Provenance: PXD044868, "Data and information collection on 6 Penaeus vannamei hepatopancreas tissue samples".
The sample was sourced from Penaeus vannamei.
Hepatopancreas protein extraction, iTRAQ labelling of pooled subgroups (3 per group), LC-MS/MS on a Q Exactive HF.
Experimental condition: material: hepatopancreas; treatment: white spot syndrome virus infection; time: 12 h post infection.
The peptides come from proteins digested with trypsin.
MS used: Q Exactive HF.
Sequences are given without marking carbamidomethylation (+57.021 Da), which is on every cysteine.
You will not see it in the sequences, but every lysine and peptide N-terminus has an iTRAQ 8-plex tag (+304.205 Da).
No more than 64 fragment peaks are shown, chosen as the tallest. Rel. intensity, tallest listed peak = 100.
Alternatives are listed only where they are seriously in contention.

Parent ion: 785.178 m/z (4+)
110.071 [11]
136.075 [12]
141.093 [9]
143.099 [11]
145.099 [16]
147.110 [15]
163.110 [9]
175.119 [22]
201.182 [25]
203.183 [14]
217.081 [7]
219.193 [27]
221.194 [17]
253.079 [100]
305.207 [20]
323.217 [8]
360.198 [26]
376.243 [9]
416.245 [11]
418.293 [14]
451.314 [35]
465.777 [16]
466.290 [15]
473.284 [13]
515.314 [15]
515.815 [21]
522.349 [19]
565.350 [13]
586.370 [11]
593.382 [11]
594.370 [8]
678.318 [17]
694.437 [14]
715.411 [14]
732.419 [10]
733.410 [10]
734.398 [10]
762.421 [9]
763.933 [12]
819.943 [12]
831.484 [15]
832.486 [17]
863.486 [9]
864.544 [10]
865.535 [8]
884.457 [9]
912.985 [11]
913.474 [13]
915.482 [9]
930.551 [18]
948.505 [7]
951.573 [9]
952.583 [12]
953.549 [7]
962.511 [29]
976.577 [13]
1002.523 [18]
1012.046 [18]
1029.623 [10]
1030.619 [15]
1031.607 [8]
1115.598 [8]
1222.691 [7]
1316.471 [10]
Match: SNVEIDKEN[+0.9840]EGVVISEAELLGQR
P(correct): 95%
Also possible: none in contention
Mods: deamidation on N9; Elemental formula: C120[13C]14H225N35[15N]2O48; Theoretical neutral mass: 3136.6713 Da; Intensity explained: 23%; Bond coverage: 14 of 22; Precursor neutral mass: 3136.683 Da; Order not fixed by the main ion series: S1-E4, I5-D6, K7-E8, E16-A17, G21-Q22
Ions assigned: [(175.119, "y1+"), (360.198, "y3+"), (473.284, "y4+"), (586.370, "y5+"), (715.411, "y6+"), (734.398, "b4+"), (762.421, "b8++"), (819.943, "b9++"), (884.457, "b10++"), (912.985, "b11++"), (915.482, "y8+"), (962.511, "b6+"), (1002.523, "y9+"), (1012.046, "b13++"), (1115.598, "y10+")]